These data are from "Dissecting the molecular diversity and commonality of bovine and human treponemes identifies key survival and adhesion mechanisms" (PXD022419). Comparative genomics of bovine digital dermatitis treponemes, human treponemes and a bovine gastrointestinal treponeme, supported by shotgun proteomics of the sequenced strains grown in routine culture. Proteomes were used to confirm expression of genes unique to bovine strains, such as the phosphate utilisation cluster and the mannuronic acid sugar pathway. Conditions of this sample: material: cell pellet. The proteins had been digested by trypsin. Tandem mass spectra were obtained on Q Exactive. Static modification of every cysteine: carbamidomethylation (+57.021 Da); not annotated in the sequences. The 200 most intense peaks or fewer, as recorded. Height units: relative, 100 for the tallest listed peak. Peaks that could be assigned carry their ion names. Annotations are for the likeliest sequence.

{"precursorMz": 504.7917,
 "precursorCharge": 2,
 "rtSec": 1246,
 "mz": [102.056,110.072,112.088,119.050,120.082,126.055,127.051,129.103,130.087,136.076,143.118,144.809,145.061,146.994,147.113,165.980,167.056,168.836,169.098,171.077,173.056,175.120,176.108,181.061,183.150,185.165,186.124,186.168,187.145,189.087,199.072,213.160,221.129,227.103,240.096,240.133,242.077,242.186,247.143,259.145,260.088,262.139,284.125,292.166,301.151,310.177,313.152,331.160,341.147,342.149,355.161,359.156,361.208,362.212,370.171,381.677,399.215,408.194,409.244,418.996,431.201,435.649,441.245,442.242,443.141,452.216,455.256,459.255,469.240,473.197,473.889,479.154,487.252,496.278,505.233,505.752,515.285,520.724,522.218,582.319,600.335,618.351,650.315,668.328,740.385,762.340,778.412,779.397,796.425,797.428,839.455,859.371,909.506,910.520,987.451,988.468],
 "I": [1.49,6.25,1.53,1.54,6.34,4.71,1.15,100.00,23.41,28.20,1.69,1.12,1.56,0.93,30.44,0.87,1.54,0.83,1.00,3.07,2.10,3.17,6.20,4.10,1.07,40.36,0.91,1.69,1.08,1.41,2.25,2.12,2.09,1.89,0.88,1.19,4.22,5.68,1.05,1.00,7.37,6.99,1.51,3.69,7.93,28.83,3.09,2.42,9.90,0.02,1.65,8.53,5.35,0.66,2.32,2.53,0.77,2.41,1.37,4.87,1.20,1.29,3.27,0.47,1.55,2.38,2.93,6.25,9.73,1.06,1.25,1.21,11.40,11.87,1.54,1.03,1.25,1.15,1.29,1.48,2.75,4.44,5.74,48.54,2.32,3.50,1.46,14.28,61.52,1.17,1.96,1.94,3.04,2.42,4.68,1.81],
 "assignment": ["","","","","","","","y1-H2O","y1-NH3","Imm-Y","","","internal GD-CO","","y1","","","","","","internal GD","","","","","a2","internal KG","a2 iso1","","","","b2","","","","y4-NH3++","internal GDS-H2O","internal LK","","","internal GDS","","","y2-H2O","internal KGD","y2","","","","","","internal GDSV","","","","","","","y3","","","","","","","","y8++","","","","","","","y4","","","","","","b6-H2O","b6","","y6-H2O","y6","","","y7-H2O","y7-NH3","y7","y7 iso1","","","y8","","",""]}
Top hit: VLKGDSVYK, near certain
Chemical formula: C46H77N11O14 | Theoretical neutral mass: 1007.5651 Da | Mass error: +3.7 ppm | Intensity explained: 72% | Bond coverage: 7 of 8 | Protein match: DNA-directed RNA polymerase subunit beta' (rpoC, A0AAE6M8H3)